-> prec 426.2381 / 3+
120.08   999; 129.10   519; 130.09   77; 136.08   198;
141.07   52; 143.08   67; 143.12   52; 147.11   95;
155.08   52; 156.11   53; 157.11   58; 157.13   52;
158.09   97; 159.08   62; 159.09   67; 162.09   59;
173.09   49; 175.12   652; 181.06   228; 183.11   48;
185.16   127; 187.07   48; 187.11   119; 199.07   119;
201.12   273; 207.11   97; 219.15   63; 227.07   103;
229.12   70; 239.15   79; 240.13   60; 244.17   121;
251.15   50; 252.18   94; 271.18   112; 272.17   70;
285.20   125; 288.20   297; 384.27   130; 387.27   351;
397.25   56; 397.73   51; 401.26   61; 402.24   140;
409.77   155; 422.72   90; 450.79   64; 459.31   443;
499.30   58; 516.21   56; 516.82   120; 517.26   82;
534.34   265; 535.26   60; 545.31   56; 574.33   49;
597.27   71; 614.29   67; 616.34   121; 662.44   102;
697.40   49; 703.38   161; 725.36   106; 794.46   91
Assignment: EDDVRKFVIR 99%
PTMs: none; Elemental formula: C56H93N17O17; Error: -0.8 ppm; Explained intensity: 51%; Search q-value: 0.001; Observed mass: 1275.692 Da; Stretches of unproven order: none
Fragment annotation: 175.12 (y1), 288.20 (y2), 387.27 (y3), 534.34 (y4), 662.44 (y5), 409.77 (y6^2+), 459.31 (y7^2+), 516.82 (y8^2+), 574.33 (y9^2+), 157.11 (y1-H2O), 158.09 (y1-NH3), 271.18 (y2-NH3), 401.26 (y6-NH3^2+), 450.79 (y7-NH3^2+), 227.07 (b2-H2O), 597.27 (b5-H2O), 725.36 (b6-H2O), 285.20 (internal RK), 384.27 (internal VRK), 499.30 (internal DVRK), 120.08 (immonium F)

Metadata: The study profiles surface-exposed and secreted proteins of allergenic fungal conidia by trypsin shaving, comparing the Aspergillus fumigatus surface proteome across growth temperatures and germination stages, and extends the comparison to Alternaria alternata, Penicillium rubens and Cladosporium herbarum. Experimental condition: organism: Alternaria alternata; material: resting conidia. Proteolytic enzyme: trypsin. Acquired on Q Exactive.